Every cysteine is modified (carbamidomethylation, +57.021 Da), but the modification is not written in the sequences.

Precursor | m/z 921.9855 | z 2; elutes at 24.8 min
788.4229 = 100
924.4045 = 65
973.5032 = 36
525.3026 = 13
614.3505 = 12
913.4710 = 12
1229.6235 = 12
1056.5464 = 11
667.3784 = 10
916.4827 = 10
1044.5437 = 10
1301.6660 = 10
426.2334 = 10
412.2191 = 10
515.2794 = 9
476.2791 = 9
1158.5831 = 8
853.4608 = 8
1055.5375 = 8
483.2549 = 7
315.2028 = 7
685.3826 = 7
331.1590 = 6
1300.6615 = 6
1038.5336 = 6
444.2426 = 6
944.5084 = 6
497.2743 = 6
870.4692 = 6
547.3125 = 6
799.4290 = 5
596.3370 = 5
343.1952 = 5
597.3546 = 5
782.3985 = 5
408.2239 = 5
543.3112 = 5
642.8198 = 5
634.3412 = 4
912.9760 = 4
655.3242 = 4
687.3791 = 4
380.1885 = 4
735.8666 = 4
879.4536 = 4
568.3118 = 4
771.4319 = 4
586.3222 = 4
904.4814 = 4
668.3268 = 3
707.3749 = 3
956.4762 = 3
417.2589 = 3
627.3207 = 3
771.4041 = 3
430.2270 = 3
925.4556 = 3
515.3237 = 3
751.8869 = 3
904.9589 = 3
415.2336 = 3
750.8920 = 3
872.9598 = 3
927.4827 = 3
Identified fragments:
476.2791  y4+
547.3125  y5+ +A
634.3412  y6+ +S
788.4229  y8+ +PG
916.4827  y9+ +Q
973.5032  y10+ +G
1044.5437  y11+ +A
1158.5831  y12+ +N
1229.6235  y13+ +A
1300.6615  y14+ +A
707.3749  y15++ +I
750.8920  y16++ +S
343.1952  b4+
430.2270  b5+ +S
543.3112  b6+ +I
614.3505  b7+ +A
685.3826  b8+ +A
799.4290  b9+ +N
870.4692  b10+ +A
927.4827  b11+ +G
1055.5375  b12+ +Q
771.4041  y8-NH3+
956.4762  y10-NH3+
412.2191  b5-H2O+
525.3026  b6-H2O+
596.3370  b7-H2O+
667.3784  b8-H2O+
782.3985  b9-NH3+
1038.5336  b12-NH3+
315.2028  a4+
771.4319  a9+
912.9760  p-H2O++
913.4710  p-NH3++
331.1590  SGVS internal
1301.6660  y14+ iso1
Candidate: VSGVSIAANAGQPGSASTIR (near certain, 99%)
PTMs: none; Formula: C76H131N25O28; Observed mass: 1841.956 Da; Order not fixed by the main ion series: V1-V4, P13-G14, S17-R20

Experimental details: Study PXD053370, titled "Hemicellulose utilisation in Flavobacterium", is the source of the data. The sample was taken from Flavobacterium sp. F52. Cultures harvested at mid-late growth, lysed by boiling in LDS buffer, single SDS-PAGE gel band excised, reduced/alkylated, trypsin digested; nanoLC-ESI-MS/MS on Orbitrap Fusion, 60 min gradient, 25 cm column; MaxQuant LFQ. Sample conditions: strain: DSM2064 (UW101); material: whole cells; medium: minimal A medium with xyloglucan. Protease: trypsin. The mass spectrometer was Orbitrap Fusion.